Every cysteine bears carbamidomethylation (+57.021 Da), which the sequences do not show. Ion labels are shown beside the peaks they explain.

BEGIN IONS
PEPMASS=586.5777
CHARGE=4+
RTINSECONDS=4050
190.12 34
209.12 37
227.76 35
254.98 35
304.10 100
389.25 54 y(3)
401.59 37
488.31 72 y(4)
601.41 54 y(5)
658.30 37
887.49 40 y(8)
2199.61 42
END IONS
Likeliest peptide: KVAGMAKPNM(ox)IISVNGDLVTIR
How sure: 30%
Alternative assignments: KVAGM(ox)AKPNMIISVNGDLVTIR, 25%; other, 45%
Same sequence; the site is what is uncertain.
Measured neutral mass: 2342.282 Da

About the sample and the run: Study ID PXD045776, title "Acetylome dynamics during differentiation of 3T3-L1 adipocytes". Origin (species): Mus musculus. The sample: strain: 3T3-L1; material: differentiating adipocyte cells; extract: acetyl-lysine peptide immunoaffinity enrichment. The digesting enzyme was trypsin. Acquisition was done on Q Exactive HF.